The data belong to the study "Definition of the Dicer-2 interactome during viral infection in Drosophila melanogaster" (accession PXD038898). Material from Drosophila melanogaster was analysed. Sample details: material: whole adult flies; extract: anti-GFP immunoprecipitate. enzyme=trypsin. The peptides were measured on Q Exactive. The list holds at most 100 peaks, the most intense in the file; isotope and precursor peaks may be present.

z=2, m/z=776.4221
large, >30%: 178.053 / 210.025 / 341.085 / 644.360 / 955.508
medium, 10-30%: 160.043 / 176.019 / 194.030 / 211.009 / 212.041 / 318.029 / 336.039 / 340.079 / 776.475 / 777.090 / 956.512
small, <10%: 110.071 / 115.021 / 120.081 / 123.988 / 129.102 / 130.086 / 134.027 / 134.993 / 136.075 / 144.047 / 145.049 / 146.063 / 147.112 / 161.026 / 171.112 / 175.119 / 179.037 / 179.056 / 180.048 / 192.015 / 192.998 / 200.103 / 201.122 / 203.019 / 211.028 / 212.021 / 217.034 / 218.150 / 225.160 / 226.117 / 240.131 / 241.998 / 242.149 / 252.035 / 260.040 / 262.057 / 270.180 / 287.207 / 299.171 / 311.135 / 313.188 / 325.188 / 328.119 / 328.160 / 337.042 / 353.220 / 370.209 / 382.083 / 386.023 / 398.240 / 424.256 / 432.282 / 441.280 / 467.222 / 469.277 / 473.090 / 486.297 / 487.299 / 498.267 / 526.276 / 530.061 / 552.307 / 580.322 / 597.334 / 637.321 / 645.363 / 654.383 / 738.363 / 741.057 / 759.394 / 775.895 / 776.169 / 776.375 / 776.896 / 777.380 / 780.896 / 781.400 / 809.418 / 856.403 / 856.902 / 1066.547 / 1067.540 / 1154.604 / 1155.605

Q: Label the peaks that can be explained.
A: 147.112: y1 +K | 218.150: y2 +A | 432.282: y4 +LT | 644.360: y6 +PD | 759.394: y7 +D | 955.508: y9 +PV | 1154.604: y11 +AQ | 270.180: b3 +VGL | 398.240: b4 +Q | 469.277: b5 +A | 597.334: b6 +Q | 130.086: y1-NH3 | 201.122: y2-NH3 | 1066.547: y10-NH3 | 129.102: a2 | 441.280: a5 | 645.363: y6 isotope | 956.512: y9 isotope | 1155.605: y11 isotope

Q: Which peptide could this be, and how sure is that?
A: VGLQAQPVDPDLTAK - 99%

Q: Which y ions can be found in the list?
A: y1, y2, y4, y6, y7, y9 and y11.

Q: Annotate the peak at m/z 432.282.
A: m/z 432.282 is assigned as y4, that is, the last 4 residues (LTAK), charge 1+.